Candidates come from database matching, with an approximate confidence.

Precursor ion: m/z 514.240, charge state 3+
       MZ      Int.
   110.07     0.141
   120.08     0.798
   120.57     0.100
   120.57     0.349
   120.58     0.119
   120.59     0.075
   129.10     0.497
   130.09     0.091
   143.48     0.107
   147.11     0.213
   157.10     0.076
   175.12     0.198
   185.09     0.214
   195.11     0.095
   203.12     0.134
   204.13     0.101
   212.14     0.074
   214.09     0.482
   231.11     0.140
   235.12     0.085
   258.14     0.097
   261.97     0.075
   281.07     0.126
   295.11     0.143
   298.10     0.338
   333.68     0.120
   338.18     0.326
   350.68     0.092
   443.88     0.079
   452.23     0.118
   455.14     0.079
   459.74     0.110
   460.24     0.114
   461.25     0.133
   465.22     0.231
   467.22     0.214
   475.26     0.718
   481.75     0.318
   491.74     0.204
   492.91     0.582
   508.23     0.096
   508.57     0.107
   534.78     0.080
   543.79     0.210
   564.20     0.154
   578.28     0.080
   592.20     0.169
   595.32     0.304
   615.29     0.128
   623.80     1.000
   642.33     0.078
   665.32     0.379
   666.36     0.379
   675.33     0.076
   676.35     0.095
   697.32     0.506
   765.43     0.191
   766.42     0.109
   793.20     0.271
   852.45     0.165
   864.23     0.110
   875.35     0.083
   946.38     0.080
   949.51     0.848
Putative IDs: {"FM(ox)C(cam)HPSVAKEYR": "99%"}
PTMs: oxidation on M2 and carbamidomethylation on C3
Formula: C67H101N19O19S2
Calculated monoisotopic mass: 1539.6963 Da
Matched intensity: 66%
Backbone bonds with an ion: 11 of 11
From protein: Condensin complex subunit 1 (dpy-28, Q9U2M1)
Location: 1365-1376
Taxon: Caenorhabditis elegans
Order not fixed by the main ion series: none
Annotation: 623.80 = y10++, 949.51 = y8, 120.08 = Imm-F, 475.26 = y8++, 492.91 = prec-CH4SO+++, 697.32 = y11++, 666.36 = y5, 665.32 = y11-CH4SO++, 298.10 = int(C(cam)H), 338.18 = y2, 595.32 = y4, 465.22 = y11+++, 185.09 = int(PS), 467.22 = y3, 543.79 = y9++, 175.12 = y1, 765.43 = y6, 592.20 = b4, 852.45 = y7, 295.11 = b2, 110.07 = Imm-H, 231.11 = b2-CH4SO, 615.29 = y10-NH3++, 333.68 = y5++, 508.57 = prec-NH3+++, 258.14 = int(KE), 508.23 = prec-H2O+++, 235.12 = int(HP), 875.35 = b7, 534.78 = y9-H2O++, 946.38 = b8, 455.14 = b3, 157.10 = int(PS-CO)

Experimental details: Species of origin: Caenorhabditis elegans. Digest: trypsin. Spectra were acquired on Orbitrap Ascend.